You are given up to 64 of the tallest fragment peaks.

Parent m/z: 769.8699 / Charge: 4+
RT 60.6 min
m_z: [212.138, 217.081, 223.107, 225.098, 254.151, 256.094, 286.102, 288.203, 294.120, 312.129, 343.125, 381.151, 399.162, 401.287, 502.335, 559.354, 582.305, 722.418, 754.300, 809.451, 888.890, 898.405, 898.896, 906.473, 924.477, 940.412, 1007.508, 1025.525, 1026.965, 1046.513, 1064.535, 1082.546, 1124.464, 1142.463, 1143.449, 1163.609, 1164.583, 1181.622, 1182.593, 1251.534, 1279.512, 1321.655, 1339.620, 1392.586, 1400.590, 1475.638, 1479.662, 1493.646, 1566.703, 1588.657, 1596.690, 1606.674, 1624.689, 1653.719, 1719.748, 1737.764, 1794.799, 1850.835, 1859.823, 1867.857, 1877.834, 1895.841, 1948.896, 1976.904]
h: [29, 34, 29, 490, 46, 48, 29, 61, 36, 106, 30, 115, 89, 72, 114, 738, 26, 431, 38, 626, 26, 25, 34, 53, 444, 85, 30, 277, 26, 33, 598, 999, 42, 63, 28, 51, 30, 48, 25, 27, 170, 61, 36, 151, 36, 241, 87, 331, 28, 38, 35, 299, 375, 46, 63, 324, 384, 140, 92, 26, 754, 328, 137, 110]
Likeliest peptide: SHSSPEESETAHITMLGTVGTDSYGTLLR
Conf.: secure
PTMs: none; Calculated monoisotopic mass: 3075.4455 Da; Precursor error: +1.6 ppm; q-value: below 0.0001; Protein: Ribokinase (SMACR_01807, A0A8S9A899); Position in protein: 58-86; Stretches of unproven order: S1-H2, P5-E7, S8-A11, I13-T14, L28-R29
Explained peaks:
mz,ion
1082.55,y10
1877.83,b18-H2O
559.35,y5
809.45,y7
1064.54,y10-H2O
225.10,b2
924.48,y8
722.42,y6
1794.80,b17
1624.69,b15
1493.65,b14
1895.84,b18
1737.76,b16
1606.67,b15-H2O
1025.53,y9
1475.64,b14-H2O
1279.51,b12
381.15,b4-H2O
502.34,y4
1976.90,b19-H2O
312.13,b3
399.16,b4
401.29,y3
1142.46,b11
1719.75,b16-H2O
288.20,y2
906.47,y8-H2O
1163.61,y11-H2O
1181.62,y11
754.30,b7
294.12,b3-H2O
1596.69,a15
217.08,int. ES
1164.58,y11-NH3
1007.51,y9-H2O
582.31,y11-H2O(2+)
1867.86,a18
888.89,b17-H2O(2+)

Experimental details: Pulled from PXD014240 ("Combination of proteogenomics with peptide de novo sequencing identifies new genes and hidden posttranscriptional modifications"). Species of origin: Sordaria macrospora. The sample: strain: R19027 (wild type); genotype: wild type; genome: PRJNA391581; material: mycelium; time: 7 days; medium: BMM liquid medium; method: trypsin digestion, pH 8. Digestion of the proteins employed trypsin.